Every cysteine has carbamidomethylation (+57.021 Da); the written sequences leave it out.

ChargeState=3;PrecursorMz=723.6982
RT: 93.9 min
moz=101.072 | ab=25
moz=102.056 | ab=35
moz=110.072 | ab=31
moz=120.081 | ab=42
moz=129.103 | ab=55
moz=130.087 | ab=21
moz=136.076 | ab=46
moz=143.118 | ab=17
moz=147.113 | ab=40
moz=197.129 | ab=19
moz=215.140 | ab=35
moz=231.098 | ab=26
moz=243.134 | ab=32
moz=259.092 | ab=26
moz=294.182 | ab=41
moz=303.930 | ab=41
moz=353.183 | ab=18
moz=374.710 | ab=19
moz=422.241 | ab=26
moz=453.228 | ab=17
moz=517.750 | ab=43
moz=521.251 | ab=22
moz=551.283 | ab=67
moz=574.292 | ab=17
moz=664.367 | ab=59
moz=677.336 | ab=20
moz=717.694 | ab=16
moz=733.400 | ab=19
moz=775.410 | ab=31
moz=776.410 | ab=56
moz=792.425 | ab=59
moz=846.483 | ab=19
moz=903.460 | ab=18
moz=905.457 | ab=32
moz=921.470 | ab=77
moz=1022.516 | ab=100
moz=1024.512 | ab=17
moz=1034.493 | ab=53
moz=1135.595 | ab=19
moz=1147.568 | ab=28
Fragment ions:
y1: 147.113
y2: 294.182
y3: 422.241
y4: 551.283
y5: 664.367
y6: 792.425
y7: 921.470
y8: 1022.516
y9: 1135.595
b6: 677.336
b7: 776.410
b8: 905.457
b8^2: 453.228
b9: 1034.493
b9^2: 517.750
b10: 1147.568
b10^2: 574.292
y1-H2O: 129.103
y1-NH3: 130.087
y7-H2O: 903.460
parent-H2O^3: 717.694
internal LT-H2O: 197.129
internal LT: 215.140
internal TE: 231.098
internal EL: 243.134
internal EE: 259.092
imm. Q: 101.072
imm. E: 102.056
imm. H: 110.072
imm. F: 120.081
Leading candidate: [Gln->pyro-Glu]-QKHTQAVEELTEQLEQFK
P(correct): 0.99
Not ruled out: none found
Mods: cyclisation to pyroglutamate on the N-terminus
Formula: C95H149N25O33
Calculated monoisotopic mass: 2168.0750 Da
Precursor error: -1.0 ppm
Explained intensity: 82%
Bond coverage: 12 of 17
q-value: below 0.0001
Organism: Mus musculus
Stretches of unproven order: Q1-A6

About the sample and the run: Origin (species): Mus musculus. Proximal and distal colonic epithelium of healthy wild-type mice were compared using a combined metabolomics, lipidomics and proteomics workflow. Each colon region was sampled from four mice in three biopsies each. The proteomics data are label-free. The proteins underwent trypsin digestion. Peptides were fragmented with HCD and the spectra were recorded on Q Exactive HF-X.